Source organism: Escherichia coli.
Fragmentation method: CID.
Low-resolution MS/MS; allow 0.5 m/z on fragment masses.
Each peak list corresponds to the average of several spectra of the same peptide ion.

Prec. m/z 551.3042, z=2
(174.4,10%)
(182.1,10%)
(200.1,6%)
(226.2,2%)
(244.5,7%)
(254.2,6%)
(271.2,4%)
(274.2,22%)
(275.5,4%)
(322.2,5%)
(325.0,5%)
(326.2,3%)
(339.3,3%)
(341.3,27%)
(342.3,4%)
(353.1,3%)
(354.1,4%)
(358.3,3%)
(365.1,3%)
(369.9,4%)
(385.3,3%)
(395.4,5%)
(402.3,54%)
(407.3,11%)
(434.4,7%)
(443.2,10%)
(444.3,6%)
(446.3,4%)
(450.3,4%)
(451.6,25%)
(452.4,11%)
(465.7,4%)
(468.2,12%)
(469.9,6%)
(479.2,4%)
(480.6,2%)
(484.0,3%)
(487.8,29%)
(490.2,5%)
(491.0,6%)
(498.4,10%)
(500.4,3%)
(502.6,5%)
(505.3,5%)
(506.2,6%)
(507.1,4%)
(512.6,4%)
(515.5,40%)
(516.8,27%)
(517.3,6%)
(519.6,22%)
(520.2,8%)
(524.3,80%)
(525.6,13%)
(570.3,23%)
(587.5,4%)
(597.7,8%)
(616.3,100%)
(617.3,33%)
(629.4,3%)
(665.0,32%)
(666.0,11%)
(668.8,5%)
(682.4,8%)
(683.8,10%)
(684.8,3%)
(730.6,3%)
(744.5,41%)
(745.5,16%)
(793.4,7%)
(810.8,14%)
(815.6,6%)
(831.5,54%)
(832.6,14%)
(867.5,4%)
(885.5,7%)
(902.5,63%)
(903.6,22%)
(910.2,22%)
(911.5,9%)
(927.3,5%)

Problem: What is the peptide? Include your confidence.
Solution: QAASQTLQVR
Match confidence: secure
Runners-up: none found

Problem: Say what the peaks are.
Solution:
- y2, 274.2
- y3, 402.3
- y4, 515.5
- y5, 616.3
- y6, 744.5
- y7, 831.5
- y8, 902.5
- b2, 200.1
- b3, 271.2
- b4, 358.3
- y3-NH3, 385.3
- y4-NH3, 498.4
- y7-H2O 2+, 407.3
- y8-NH3, 885.5
- b2-H2O, 182.1
- b3-NH3, 254.2
- b4-NH3, 341.3
- b5-H2O, 468.2
- b6-NH3, 570.3
- b7-H2O, 682.4
- y5 isotope, 617.3
- y6 isotope, 745.5
- y7 isotope, 832.6
- y8 isotope, 903.6

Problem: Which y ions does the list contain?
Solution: y2, y3, y4, y5, y6, y7 and y8.

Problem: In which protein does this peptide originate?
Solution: Miniconductance mechanosensitive channel MscM (mscM, P39285), residues 288 to 297.

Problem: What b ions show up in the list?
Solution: b2, b3 and b4.